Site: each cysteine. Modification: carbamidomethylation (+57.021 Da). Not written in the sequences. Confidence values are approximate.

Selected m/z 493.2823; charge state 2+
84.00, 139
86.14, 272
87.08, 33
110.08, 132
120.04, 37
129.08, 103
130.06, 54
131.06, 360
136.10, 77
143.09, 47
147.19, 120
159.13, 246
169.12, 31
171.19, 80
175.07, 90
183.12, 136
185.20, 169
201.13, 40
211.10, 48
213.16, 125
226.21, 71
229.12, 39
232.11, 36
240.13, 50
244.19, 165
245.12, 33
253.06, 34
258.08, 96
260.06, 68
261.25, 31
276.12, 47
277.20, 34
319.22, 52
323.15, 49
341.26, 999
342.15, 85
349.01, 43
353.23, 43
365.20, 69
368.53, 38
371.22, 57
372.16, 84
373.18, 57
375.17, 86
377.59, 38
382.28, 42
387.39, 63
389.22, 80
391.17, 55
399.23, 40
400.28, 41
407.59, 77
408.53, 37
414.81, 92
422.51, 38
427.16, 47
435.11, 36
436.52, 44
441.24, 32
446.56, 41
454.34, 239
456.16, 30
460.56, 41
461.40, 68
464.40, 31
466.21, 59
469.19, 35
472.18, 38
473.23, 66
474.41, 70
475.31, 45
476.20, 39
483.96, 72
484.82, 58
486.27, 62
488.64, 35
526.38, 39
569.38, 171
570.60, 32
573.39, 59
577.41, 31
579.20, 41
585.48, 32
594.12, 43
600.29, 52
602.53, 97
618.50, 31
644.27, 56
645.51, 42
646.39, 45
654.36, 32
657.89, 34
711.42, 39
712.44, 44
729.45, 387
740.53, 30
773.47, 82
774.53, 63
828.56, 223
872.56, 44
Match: LVEAPTVEK
ID confidence: fairly high, 90%
Modifications: none | Monoisotopic mass: 984.5492 Da | Mass error: +0.9 ppm | Intensity explained: 12% | Bond coverage: 7 of 8 | Organism: Toxoplasma gondii
Fragment annotation: 129.08 y1-H2O | 147.19 y1 | 185.20 a2 | 213.16 b2 | 258.08 y2-H2O | 276.12 y2 | 375.17 y3 | 573.39 y5 | 644.27 y6 | 773.47 y7 | 872.56 y8

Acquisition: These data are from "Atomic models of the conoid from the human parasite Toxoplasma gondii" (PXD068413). The sample was obtained from Toxoplasma gondii. Enzyme used for proteolysis: trypsin. Instrument = Orbitrap Eclipse. Fragment tolerance: 0.5 m/z.